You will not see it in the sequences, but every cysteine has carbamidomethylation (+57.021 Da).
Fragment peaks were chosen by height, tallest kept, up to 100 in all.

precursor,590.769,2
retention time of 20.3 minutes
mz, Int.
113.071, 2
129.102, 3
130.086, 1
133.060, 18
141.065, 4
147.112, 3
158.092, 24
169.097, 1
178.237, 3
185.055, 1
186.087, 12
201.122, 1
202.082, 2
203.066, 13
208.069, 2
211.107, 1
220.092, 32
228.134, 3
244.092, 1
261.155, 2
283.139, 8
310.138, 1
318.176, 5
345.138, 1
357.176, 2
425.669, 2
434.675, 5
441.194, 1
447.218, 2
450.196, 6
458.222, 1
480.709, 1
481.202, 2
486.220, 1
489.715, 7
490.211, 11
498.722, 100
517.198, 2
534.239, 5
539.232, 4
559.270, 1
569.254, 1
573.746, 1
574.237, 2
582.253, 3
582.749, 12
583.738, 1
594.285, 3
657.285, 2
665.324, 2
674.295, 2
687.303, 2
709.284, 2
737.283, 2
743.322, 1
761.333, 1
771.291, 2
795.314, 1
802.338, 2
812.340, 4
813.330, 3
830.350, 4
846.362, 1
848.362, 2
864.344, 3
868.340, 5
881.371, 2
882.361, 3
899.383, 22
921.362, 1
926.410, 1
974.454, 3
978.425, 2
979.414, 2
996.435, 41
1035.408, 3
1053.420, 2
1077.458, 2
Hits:
1. LNETTDSSISN (near certain, 99%)
PTMs: none; Elemental formula: C46H77N13O23; Calculated monoisotopic mass: 1179.5255 Da; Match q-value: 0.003
Ions assigned: 220.092 (y2+); 133.060 (y1+); 203.066 (y2-NH3+); 490.211 (y5-NH3+); 830.350 (b8-H2O+); 228.134 (b2+); 582.253 (p-NH3++); 357.176 (b3+); 848.362 (b8+); 202.082 (y2-H2O+); 674.295 (b6+); 345.138 (internal NET); 761.333 (b7+); 441.194 (b4-NH3+); 743.322 (b7-H2O+); 211.107 (b2-NH3+); 458.222 (b4+); 559.270 (b5+)

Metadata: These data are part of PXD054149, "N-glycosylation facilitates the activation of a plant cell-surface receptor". Organism(s): Arabidopsis thaliana. Experimental condition: material: seedlings, MIK2-HA gel band; genotype: 35S::MIK2-HA overexpression; time: 2 weeks; medium: 1/2 MS plates; extract: anti-HA immunoprecipitation, in-gel trypsin digest. The protein sample was treated with trypsin for digestion. MS instrument: Orbitrap Fusion Lumos | fragmentation: HCD.